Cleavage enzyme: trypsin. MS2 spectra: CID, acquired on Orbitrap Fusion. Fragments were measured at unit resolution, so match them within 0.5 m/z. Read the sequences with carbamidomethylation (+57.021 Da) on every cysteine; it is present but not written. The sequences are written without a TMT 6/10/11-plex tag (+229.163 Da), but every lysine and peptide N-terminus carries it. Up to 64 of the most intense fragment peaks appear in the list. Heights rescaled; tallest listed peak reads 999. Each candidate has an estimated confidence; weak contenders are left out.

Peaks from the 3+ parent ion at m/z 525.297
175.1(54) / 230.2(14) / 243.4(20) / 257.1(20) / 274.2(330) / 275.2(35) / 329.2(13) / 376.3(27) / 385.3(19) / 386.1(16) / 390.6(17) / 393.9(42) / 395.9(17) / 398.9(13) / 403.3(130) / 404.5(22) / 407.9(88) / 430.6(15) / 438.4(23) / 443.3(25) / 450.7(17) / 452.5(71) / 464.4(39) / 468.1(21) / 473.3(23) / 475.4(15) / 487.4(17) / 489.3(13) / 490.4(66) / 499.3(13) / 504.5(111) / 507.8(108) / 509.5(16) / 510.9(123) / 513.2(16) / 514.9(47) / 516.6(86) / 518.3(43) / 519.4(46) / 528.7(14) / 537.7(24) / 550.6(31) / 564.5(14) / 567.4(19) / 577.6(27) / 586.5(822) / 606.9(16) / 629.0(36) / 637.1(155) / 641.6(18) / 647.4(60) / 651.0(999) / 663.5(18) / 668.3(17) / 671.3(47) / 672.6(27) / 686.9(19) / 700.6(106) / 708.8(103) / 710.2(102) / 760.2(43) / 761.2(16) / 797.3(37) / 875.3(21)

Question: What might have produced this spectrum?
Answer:
1. VRVTELEDEVR | almost certain

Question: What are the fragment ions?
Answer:
m/z 175.1: y(1)
m/z 274.2: y(2)
m/z 403.3: y(3)
m/z 404.5: y(3) M+1
m/z 407.9: b(5)(2+)
m/z 464.4: b(6)(2+)
m/z 518.3: y(4)
m/z 586.5: b(8)(2+)
m/z 647.4: y(5)
m/z 651.0: b(9)(2+)
m/z 700.6: b(10)(2+)

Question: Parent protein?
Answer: WD repeat-containing protein 18 (WDR18, Q9BV38), residues 400 to 410.

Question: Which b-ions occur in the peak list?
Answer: b5, b6, b8, b9 and b10.

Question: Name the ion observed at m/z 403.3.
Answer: The peak at m/z 403.3 belongs to y(3), i.e. the last 3 residues (EVR), charge 1+.

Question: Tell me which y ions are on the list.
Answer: y1, y2, y3, y4 and y5.